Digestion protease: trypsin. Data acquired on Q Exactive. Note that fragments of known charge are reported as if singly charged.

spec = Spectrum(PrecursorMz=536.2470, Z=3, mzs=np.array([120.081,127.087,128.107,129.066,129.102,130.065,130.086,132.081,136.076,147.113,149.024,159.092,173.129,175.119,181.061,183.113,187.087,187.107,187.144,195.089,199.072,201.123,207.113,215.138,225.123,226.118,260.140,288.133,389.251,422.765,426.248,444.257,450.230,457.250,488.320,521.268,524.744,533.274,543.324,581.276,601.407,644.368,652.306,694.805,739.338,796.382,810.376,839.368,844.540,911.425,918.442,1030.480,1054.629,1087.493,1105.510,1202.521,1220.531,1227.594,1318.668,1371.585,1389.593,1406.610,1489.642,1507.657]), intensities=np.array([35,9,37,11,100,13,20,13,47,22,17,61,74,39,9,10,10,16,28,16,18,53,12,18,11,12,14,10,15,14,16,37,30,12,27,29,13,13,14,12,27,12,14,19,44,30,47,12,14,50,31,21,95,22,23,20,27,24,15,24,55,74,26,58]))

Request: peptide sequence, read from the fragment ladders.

Precursor record: m/z 536.2470 | charge 3+ | neutral mass 1605.719 Da.

Here is the y series, read from the C-terminus and starting from water plus a proton (19.018):
y1 175.119: +156.101 = R
y? 450.230: +275.111 = a mass that would fit F + Q, or K + M(+15.99), or M(+15.99) + Q
y? 521.268: +71.038 = A
y? 652.306: +131.038 = M
y? 739.338: +87.032 = S
y? 810.376: +71.038 = A
y? 911.425: +101.049 = T
y? 1105.510: +194.085 = a mass that would fit G + H
y? 1220.531: +115.021 = D
y? 1406.610: +186.079 = W
y? 1507.657: +101.047 = T
From the final y ion to the whole peptide (MH+): 99.07 = V

The steps fix VTWD(194.085 Da)TASMA(275.111 Da)R, where a mass stands for residues that they leave open.

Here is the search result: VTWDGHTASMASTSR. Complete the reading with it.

Gap 194.085 -> GH (194.080)
Gap 275.111 -> STS (275.112)
Whole peptide: calculated 1605.721 Da, measured 1605.719.

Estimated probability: 0.99
Peak annotations: [(175.119, "y1"), (450.230, "y4"), (521.268, "y5"), (652.306, "y6"), (739.338, "y7"), (810.376, "y8"), (911.425, "y9"), (524.744, "y10++"), (1105.510, "y11"), (1220.531, "y12"), (1406.610, "y13"), (1507.657, "y14"), (201.123, "b2"), (1030.480, "y10-H2O"), (1087.493, "y11-H2O"), (1202.521, "y12-H2O"), (1389.593, "y13-NH3"), (694.805, "y13-H2O++"), (1489.642, "y14-H2O"), (183.113, "b2-H2O"), (173.129, "a2"), (195.089, "int. GH"), (260.140, "int. TW-CO"), (288.133, "int. TW"), (159.092, "imm(W)")]